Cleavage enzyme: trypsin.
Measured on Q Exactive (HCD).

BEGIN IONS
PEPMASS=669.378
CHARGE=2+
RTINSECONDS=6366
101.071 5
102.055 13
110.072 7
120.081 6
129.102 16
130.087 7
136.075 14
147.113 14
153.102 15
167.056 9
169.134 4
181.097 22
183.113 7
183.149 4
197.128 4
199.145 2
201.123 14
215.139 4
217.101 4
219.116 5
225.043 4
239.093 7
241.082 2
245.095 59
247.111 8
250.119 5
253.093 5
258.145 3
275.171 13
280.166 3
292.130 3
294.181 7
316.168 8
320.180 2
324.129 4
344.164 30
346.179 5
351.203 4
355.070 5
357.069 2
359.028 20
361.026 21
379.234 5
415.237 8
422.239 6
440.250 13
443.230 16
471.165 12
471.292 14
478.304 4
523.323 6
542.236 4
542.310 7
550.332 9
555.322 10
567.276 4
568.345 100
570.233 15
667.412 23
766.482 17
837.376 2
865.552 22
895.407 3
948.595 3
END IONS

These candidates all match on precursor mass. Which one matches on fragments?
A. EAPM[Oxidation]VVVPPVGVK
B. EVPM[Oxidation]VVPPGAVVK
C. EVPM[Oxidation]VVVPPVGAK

C, EVPM[Oxidation]VVVPPVGAK.

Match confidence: secure
Fragment assignments: 102.055 a1, 129.102 y1-H2O, 130.087 y1-NH3, 147.113 y1, 201.123 a2, 258.145 y3-NH3, 275.171 y3, 294.181 internal VPP, 344.164 internal VPM[Oxidation], 346.179 internal M[Oxidation]VV, 351.203 internal PPVG, 422.239 internal PPVGA, 443.230 internal VPM[Oxidation]V, 471.292 y5, 523.323 y11-CH4SO^2, 555.322 y11^2, 568.345 y6, 667.412 y7, 766.482 y8, 865.552 y9